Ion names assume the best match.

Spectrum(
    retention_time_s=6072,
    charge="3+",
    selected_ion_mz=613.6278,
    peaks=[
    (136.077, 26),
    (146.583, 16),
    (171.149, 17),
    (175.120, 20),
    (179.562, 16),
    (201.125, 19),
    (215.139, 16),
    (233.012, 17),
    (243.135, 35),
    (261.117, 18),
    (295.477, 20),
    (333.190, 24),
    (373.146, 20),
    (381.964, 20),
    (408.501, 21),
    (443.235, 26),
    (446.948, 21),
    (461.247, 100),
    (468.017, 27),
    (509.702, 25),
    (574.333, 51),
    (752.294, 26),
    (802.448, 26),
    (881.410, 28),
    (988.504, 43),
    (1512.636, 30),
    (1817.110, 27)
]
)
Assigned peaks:
* 175.120 = y1 +R
* 333.190 = y3 +AS
* 461.247 = y4 +Q
* 574.333 = y5 +L
* 802.448 = y7 +DL
* 988.504 = y9 +GE
* 243.135 = b2 +IE
* 752.294 = b6
* 443.235 = y4-H2O
* 215.139 = a2
* 136.077 = Y immonium
First choice: IEYADC(+57.02)VGEDLLQASR
Estimated confidence: confident
Close rivals: nothing close
Formula: C77H123N21O29S
Theoretical neutral mass: 1837.8516 Da
Mass error: +5.4 ppm
Share of listed intensity explained: 53%
Bond coverage: 8 of 15
Neutral mass: 1837.862 Da
Residues the ladder does not order: I1-E2, Y3-C6, G8-E9, D10-L11, A14-S15

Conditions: Species sampled: Mus musculus. Ten commonly used mouse syngeneic tumor models were characterised by proteomics, alongside genomics and transcriptomics, to compare them with human tumors for immuno-oncology model selection. Cells grown in vitro and tumors grown in immunocompetent strain-matched mice were split into membrane-enriched and soluble fractions. These runs are membrane fractions, one per model. The sample: strain: F9; tumor type: teratocarcinoma; extract: membrane-enriched fraction. Digestion protease: trypsin. Setup: Q Exactive, HCD.